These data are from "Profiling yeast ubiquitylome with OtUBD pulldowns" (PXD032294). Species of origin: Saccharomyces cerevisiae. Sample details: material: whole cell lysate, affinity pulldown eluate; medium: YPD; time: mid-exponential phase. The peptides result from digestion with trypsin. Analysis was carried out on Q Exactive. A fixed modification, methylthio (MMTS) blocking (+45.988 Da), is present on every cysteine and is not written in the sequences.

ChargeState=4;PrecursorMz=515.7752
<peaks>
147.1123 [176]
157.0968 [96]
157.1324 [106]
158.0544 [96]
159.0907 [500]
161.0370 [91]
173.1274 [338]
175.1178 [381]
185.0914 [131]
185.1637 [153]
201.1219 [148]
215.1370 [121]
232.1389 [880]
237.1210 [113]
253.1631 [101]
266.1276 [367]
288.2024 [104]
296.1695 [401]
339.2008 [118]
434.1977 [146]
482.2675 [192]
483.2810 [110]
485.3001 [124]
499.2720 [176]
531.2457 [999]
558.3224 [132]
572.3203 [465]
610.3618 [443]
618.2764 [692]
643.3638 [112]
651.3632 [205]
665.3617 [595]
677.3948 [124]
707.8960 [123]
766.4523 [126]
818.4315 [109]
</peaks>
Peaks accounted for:
y1 +R: 175.1178
y2 +G: 232.1389
y4 +SD: 434.1977
y5 +P: 531.2457
y5++: 266.1276
y6 +S: 618.2764
b4: 482.2675
b10++: 572.3203
b11++ +W: 665.3617
b2-NH3: 253.1631
int(SP-CO): 157.0968
int(IS-CO): 173.1274
int(SP): 185.0914
int(IS): 201.1219
immonium W: 159.0907
Assignment: LRPDHASRPLWISPSDGR (good)
Formula: C90H142N30O26
Precursor error: +0.3 ppm
Protein's organism: Saccharomyces cerevisiae
Precursor neutral mass: 2059.072 Da
Order not fixed by the main ion series: L1-D4, H5-L10, S15-D16